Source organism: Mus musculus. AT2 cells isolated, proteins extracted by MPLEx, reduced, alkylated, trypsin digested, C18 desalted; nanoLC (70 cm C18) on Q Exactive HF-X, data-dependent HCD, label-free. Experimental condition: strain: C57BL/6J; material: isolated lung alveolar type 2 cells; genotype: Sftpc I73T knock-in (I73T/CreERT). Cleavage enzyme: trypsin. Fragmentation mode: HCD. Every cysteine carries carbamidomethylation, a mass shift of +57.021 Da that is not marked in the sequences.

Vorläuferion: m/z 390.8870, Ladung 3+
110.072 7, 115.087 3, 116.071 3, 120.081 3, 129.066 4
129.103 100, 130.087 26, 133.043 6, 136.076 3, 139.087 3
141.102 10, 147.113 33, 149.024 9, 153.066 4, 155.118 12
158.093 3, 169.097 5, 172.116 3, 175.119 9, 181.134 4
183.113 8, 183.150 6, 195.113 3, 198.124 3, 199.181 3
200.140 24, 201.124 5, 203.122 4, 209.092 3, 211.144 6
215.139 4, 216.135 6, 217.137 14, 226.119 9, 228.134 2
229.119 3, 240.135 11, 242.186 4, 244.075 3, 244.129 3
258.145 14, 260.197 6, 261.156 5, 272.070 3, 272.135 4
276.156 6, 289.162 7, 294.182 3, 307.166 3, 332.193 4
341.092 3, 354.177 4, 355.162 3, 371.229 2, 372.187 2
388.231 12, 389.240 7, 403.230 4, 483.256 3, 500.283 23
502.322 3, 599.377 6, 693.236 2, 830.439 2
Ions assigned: 147.113 y1, 261.156 y2, 332.193 y3, 403.230 y4, 500.283 y5, 830.439 y8, 228.134 b2, 129.103 y1-H2O, 130.087 y1-NH3, 244.129 y2-NH3, 483.256 y5-NH3, 200.140 a2, 240.135 internal PAA, 354.177 internal PAAN
Sequence: NILDSKPAANK, secure
Modified residues: none; Molecular formula: C50H87N15O17; Precursor error: -1.1 ppm; Share of listed intensity explained: 48%; Bond coverage: 7 of 10; Species: Mus musculus; Observed mass: 1169.639 Da; Order taken from the database: N1-I2, D4-K6